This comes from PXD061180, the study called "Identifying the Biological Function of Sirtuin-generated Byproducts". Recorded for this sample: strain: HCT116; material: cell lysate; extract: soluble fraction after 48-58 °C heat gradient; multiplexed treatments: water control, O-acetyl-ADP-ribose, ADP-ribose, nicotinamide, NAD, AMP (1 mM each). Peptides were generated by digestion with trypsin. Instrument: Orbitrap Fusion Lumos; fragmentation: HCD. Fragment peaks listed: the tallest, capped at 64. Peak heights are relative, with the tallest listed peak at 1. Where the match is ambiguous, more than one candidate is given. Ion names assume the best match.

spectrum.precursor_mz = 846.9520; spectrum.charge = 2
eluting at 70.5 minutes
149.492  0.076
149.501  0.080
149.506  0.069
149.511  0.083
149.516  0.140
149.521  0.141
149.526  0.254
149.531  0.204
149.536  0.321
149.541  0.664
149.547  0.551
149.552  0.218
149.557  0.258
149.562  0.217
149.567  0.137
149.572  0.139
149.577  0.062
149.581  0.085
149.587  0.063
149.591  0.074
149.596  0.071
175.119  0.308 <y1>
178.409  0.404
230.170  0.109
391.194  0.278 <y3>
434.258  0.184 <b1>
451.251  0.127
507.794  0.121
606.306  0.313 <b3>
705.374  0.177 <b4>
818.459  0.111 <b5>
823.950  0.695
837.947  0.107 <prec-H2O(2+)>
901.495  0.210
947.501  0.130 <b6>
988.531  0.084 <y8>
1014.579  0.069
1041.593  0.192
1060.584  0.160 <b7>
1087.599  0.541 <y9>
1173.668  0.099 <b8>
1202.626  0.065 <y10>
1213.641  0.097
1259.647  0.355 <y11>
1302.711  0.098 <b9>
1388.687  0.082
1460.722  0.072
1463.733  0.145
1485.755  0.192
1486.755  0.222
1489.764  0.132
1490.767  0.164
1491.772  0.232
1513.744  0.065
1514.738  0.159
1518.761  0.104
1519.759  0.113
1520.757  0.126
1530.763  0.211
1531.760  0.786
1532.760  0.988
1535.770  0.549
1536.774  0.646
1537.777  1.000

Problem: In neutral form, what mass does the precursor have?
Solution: Multiplying (m/z − 1.00728) by 2 gives a neutral mass of 1691.889 Da.

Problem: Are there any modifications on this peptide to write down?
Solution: Yes. To be listed: a TMTpro tag on the N-terminus and formylation on T6.

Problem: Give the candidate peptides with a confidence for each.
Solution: (+304.21)-EGDVLT(+27.99)LLESER [high]